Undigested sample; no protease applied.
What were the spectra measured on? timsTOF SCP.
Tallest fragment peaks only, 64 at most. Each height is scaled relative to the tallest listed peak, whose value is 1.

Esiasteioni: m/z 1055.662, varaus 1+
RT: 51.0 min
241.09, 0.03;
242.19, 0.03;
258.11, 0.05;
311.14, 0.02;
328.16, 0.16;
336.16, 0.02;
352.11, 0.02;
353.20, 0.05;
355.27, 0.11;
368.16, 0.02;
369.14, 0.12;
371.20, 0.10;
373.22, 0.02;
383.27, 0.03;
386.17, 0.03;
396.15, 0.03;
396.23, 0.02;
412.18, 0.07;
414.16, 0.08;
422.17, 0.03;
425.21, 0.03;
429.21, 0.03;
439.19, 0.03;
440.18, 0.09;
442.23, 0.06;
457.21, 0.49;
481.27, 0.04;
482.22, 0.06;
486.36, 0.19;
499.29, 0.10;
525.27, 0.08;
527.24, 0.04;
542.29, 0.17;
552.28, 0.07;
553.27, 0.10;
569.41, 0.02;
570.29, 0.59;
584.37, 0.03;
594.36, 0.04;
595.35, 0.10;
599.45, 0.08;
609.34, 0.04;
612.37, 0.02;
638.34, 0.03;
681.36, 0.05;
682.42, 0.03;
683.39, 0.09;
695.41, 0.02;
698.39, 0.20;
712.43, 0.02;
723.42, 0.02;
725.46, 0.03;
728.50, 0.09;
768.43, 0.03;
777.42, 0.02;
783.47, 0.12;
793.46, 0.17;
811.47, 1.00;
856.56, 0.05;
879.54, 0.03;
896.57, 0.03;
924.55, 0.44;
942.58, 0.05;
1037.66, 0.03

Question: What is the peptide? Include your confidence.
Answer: AQQELKLLL 0.99

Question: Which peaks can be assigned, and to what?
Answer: 486.36 = y4+ | 599.45 = y5+ | 728.50 = y6+ | 856.56 = y7+ | 328.16 = b3+ | 457.21 = b4+ | 570.29 = b5+ | 698.39 = b6+ | 811.47 = b7+ | 924.55 = b8+ | 439.19 = b4-H2O+ | 440.18 = b4-NH3+ | 552.28 = b5-H2O+ | 553.27 = b5-NH3+ | 681.36 = b6-NH3+ | 793.46 = b7-H2O+ | 429.21 = a4+ | 542.29 = a5+ | 783.47 = a7+ | 242.19 = internal LK | 258.11 = internal QE | 355.27 = internal LKL | 368.16 = internal QQE-H2O | 371.20 = internal QEL | 386.17 = internal QQE | 499.29 = internal QELK

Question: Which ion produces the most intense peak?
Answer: For m/z 811.47, the assignment is b7+: the first 7 residues (AQQELKL), charge 1+.